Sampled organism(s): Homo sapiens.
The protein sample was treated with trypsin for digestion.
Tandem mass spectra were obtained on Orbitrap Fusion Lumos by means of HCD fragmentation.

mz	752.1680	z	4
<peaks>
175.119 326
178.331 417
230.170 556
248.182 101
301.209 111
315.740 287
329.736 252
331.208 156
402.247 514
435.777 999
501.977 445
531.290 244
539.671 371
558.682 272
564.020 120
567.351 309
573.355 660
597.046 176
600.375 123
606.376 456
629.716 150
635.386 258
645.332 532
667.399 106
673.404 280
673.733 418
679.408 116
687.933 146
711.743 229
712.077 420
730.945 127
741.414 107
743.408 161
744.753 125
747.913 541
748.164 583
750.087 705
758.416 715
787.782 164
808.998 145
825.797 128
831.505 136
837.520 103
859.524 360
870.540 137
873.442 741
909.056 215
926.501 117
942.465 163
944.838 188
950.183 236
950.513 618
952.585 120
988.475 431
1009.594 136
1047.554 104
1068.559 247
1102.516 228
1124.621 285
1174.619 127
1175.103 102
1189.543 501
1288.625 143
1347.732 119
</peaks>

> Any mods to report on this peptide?
Yes. Modification list: a TMT 6/10/11-plex tag on the N-terminus, a TMT 6/10/11-plex tag on K2, a TMT 6/10/11-plex tag on K6 and deamidation on N13.

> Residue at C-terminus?
Arginine (R).

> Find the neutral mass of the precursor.
3004.643 Da, i.e. (m/z − 1.00728) × 4.

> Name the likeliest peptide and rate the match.
[+229.1629]-AK[+229.1629]PDFK[+229.1629]ELTVSNN[+0.9840]DINEAGVR (confident, 98%)

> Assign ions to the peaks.
435.78  b4++
873.44  y8
758.42  y7
750.09  b14+++
573.36  b9+++
748.16  p-NH3++++ isotope
230.17  intact tag
747.91  p-NH3++++
645.33  y6
402.25  y4
1189.54  y11
606.38  b10+++
501.98  b7+++
988.48  y9
712.08  b13+++ isotope
673.73  b12+++ isotope
539.67  b8+++
859.52  b9++
175.12  y1
1124.62  b14++
673.40  b12+++
635.39  b11+++
329.74  b2++
1068.56  y17++
531.29  y5
711.74  b13+++
1102.52  y10
909.06  b10++
787.78  b15+++
331.21  y3
687.93  b6++
809.00  b8++
1288.63  y12
870.54  b4
1009.59  b12++
825.80  b16+++
1174.62  y19++
952.59  b11++
301.21  b1